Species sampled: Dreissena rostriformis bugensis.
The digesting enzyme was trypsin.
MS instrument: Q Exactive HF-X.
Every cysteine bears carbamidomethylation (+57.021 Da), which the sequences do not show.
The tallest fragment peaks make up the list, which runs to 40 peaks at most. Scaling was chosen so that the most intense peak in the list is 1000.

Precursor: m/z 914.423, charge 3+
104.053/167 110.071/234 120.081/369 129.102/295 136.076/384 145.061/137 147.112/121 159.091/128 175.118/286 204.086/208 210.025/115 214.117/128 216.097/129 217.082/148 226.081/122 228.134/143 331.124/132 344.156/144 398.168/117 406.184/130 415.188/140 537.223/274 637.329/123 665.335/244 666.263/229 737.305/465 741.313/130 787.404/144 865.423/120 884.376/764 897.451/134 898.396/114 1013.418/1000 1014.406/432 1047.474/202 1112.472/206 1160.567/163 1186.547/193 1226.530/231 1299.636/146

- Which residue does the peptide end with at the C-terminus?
  Residue: arginine (R).

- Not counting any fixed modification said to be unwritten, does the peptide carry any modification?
  None to report.

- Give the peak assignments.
  104.053: imm. M | 110.071: imm. H | 120.081: imm. F | 136.076: imm. Y | 145.061: b2 | 175.118: y1 | 214.117: internal NV | 216.097: b3 | 217.082: internal SE | 331.124: internal SEN | 344.156: b4 | 398.168: b5-NH3 | 406.184: y3 | 415.188: b5 | 537.223: y4 | 665.335: b7 | 666.263: y5 | 737.305: y6 | 884.376: y7 | 1013.418: y8 | 1112.472: y9 | 1186.547: b12 | 1226.530: y10 | 1299.636: b13

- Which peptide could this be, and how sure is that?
  SGAQAIHPGYGFLSENVEFAEMCAR
Confidence in the match: 99%

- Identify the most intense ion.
  The signal at m/z 1013.418 corresponds to y8, namely the last 8 residues (EFAEMCAR), charge 1+.

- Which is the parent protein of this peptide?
  Methylcrotonoyl-CoA carboxylase subunit alpha, mitochondrial (DPMN_100243, A0A9D4LFF0, Dreissena polymorpha), residues 98 to 122.

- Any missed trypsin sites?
  No missed cleavages.